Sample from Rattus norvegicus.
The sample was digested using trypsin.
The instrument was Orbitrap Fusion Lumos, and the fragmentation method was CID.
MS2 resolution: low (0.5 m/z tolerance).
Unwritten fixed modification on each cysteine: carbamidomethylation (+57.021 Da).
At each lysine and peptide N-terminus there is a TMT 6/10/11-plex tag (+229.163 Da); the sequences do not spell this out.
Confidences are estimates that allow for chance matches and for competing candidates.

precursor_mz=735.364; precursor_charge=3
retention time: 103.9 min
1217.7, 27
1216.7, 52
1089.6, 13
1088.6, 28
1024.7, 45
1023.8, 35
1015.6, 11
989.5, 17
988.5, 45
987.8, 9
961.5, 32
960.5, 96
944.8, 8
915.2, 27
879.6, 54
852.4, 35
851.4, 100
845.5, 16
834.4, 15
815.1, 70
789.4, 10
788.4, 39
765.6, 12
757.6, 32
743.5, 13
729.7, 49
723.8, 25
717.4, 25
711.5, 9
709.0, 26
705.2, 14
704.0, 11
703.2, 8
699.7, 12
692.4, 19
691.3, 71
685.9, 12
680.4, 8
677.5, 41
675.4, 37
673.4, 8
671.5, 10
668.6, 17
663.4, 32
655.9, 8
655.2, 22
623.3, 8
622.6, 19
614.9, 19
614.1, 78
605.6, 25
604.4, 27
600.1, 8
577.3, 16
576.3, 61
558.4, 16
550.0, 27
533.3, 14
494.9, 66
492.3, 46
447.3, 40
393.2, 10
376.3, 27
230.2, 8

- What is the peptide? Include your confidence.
  SVCVLGDQQHCDEAK 99%

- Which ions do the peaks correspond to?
  376.3 y1, 447.3 y2, 494.9 y6 2+, 558.4 y3-H2O or b3-H2O, 576.3 y3 or b3, 600.1 b9-H2O 2+, 623.3 y8 2+, 671.5 y9-H2O 2+, 673.4 y4-H2O, 675.4 b4, 677.5 b10 2+, 680.4 y9 2+, 691.3 y4, 692.4 y4 13C, 709.0 y10 2+, 729.7 parent-H2O 3+, 757.6 b11 2+, 765.6 y11 2+, 788.4 b5, 789.4 b5 13C, 815.1 y12 2+ or b12 2+, 834.4 y5-NH3, 845.5 b6, 851.4 y5, 852.4 y5 13C, 879.6 b13 2+, 915.2 b14 2+, 944.8 y14 2+, 960.5 b7, 961.5 b7 13C, 988.5 y6, 989.5 y6 13C, 1088.6 b8, 1089.6 b8 13C, 1216.7 b9, 1217.7 b9 13C